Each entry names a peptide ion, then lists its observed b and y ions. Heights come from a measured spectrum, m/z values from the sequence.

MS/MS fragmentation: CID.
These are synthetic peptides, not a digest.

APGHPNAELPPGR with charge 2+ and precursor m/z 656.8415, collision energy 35
[329.1932, 3] = y3
[363.1775, 23] = b4
[387.6801, 2] = b8++
[426.2459, 37] = y4
[427.2299, 6] = y8++
[460.2303, 1] = b5
[475.7563, 6] = y9++
[492.7485, 1] = b10++
[539.3300, 13] = y5
[541.2749, 2] = b11++
[544.2858, 24] = y10++
[569.7856, 31] = b12++
[572.7965, 22] = y11++
[574.2732, 3] = b6
[621.3229, 26] = y12++
[645.3104, 3] = b7
[668.3726, 4] = y6
[739.4097, 5] = y7
[774.3529, 9] = b8
[853.4526, 6] = y8
[887.4370, 27] = b9
[950.5054, 100] = y9
[984.4897, 3] = b10
[1087.5643, 3] = y10
[1138.5640, 4] = b12
[1144.5858, 4] = y11

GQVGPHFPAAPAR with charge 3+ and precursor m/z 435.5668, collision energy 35
[172.1080, 1] = y3++
[175.1190, 2] = y1
[186.0873, 24] = b2
[246.1561, 1] = y2
[285.1557, 13] = b3
[291.6715, 9] = y6++
[342.1772, 3] = b4
[343.2088, 8] = y3
[362.1823, 2] = b7++
[365.2057, 2] = y7++
[410.7086, 3] = b8++
[414.2459, 9] = y4
[481.7458, 4] = b10++
[482.2616, 15] = y9++
[485.2831, 2] = y5
[510.7723, 100] = y10++
[560.3065, 67] = y11++
[565.7907, 1] = b12++
[582.3358, 6] = y6
[723.3573, 2] = b7

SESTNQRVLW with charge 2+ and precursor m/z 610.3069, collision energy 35
[205.0972, 32] = y1
[217.0819, 7] = b2
[304.1139, 3] = b3
[318.1812, 30] = y2
[405.1616, 1] = b4
[417.2496, 5] = y3
[451.7200, 7] = b8++
[458.7536, 2] = y7++
[502.2696, 24] = y8++
[508.2620, 56] = b9++
[519.2045, 3] = b5
[566.7909, 2] = y9++
[573.3508, 13] = y4
[647.2631, 3] = b6
[701.4093, 10] = y5
[803.3642, 14] = b7
[815.4523, 12] = y6
[902.4326, 49] = b8
[916.4999, 6] = y7
[1003.5320, 20] = y8
[1015.5167, 100] = b9

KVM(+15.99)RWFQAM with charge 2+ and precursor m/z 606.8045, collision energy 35
[221.0954, 6] = y2
[228.1707, 4] = b2
[349.1540, 7] = y3
[359.1969, 2] = b5++
[432.7311, 3] = b6++
[493.2228, 8] = y7++
[496.2224, 55] = y4
[531.3072, 17] = b4
[532.2789, 100] = b8++
[542.7570, 18] = y8++
[682.3018, 3] = y5
[717.3865, 15] = b5
[838.4028, 8] = y6
[864.4549, 30] = b6
[985.4382, 24] = y7
[992.5135, 8] = b7
[1063.5505, 7] = b8
[1084.5067, 32] = y8

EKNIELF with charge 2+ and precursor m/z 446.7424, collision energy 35
[166.0863, 100] = y1
[243.1396, 3] = b4++
[279.1703, 34] = y2
[364.2029, 19] = b6++
[382.2211, 3] = y6++
[408.2129, 25] = y3
[485.2718, 6] = b4
[614.3144, 9] = b5
[635.3399, 6] = y5
[727.3985, 38] = b6

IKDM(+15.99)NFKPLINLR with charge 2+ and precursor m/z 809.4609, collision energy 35
[402.2459, 11] = y3
[515.3300, 7] = y4
[618.2916, 4] = b5
[631.3579, 30] = y10++
[688.8714, 41] = y11++
[725.4669, 100] = y6
[752.9189, 4] = y12++
[765.3600, 11] = b6
[853.5618, 26] = y7
[893.4550, 26] = b7
[1000.6302, 11] = y8
[1114.6731, 7] = y9
[1216.6759, 4] = b10

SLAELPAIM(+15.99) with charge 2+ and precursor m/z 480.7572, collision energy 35
[166.0532, 12] = y1
[201.1234, 7] = b2
[272.1605, 3] = b3
[279.1373, 7] = y2
[350.1744, 4] = y3
[401.2031, 26] = b4
[447.2272, 100] = y4
[514.2871, 71] = b5
[560.3112, 35] = y5
[611.3399, 2] = b6
[682.3770, 7] = b7
[689.3538, 3] = y6
[760.3909, 9] = y7
[795.4611, 20] = b8

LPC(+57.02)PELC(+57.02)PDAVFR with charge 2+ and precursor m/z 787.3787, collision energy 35
[322.1874, 4] = y2
[352.6899, 6] = y6++
[371.1747, 21] = b3
[421.2558, 2] = y3
[492.2929, 25] = y4
[597.2701, 8] = b5
[602.2950, 16] = y10++
[607.3198, 1] = y5
[682.3103, 66] = y11++
[704.3726, 40] = y6
[710.3542, 9] = b6
[730.8367, 44] = y12++
[864.4033, 39] = y7
[870.3848, 8] = b7
[977.4873, 18] = y8
[1082.4645, 15] = b9
[1106.5299, 6] = y9
[1153.5016, 1] = b10
[1203.5826, 100] = y10
[1252.5701, 3] = b11
[1363.6133, 17] = y11
[1399.6384, 2] = b12

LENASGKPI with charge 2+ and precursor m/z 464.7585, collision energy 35
[229.1547, 55] = y2
[243.1339, 52] = b2
[286.6738, 2] = y6++
[343.6952, 9] = y7++
[357.2496, 23] = y3
[399.2112, 17] = b8++
[408.2165, 21] = y8++
[414.2711, 27] = y4
[428.2140, 29] = b4
[501.3031, 49] = y5
[515.2460, 11] = b5
[572.3402, 23] = y6
[686.3832, 100] = y7
[700.3624, 56] = b7
[797.4152, 2] = b8
[815.4258, 5] = y8

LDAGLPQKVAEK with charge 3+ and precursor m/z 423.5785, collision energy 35
[229.1183, 10] = b2
[300.1554, 1] = b3
[400.2372, 8] = y7++
[456.7793, 2] = y8++
[485.2900, 9] = y9++
[520.8086, 100] = y10++
[578.3220, 49] = y11++